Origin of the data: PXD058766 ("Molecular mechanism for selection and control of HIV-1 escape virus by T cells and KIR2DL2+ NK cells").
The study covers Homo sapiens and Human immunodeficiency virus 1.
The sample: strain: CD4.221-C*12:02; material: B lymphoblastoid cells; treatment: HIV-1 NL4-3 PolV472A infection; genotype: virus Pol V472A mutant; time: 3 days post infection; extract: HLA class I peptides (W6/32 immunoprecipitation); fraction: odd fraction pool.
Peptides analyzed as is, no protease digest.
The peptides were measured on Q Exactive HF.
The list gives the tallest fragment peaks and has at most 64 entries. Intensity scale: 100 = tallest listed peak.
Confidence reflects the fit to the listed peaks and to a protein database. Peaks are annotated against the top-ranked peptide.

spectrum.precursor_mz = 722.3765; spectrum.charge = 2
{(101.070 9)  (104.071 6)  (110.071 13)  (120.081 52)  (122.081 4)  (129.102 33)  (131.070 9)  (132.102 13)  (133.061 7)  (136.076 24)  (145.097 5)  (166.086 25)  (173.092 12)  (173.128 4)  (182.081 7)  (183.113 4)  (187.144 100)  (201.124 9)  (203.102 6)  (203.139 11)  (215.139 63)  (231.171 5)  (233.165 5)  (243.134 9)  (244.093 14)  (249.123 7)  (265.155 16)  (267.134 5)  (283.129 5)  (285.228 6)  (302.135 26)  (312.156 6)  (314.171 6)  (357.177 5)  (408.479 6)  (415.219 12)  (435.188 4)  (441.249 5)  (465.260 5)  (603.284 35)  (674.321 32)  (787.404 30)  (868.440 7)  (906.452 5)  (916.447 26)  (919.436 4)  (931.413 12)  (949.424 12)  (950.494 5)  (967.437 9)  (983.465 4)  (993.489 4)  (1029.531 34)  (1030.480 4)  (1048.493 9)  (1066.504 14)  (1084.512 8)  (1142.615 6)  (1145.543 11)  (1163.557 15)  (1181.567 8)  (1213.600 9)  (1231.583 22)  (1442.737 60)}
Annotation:
603.28  y_6
674.32  y_7 +A
787.40  y_8 +L
916.45  y_9 +E
1029.53  y_10 +L
1142.62  y_11 +I
173.09  b_2 +TA
302.14  b_3 +E
415.22  b_4 +I
145.10  a_2
314.17  internal AEI
Candidate: TAEILELAGNAARD
Conf.: near certain
Formula: C60H102N18O23; Theoretical neutral mass: 1442.7365 Da; Mass error: +1.3 ppm; Bond coverage: 7 of 13; Neutral mass: 1442.738 Da
Further peaks fit a co-eluting peptide: TIFTDAKESSTVF (2+, m/z 723.36): y_1 166.09, b_2 215.14, y_2 265.16, y_8 868.44, b_8 906.45, y_9 983.47, b_9 993.49, y_10 1084.51, b_11 1181.57, y_11 1231.58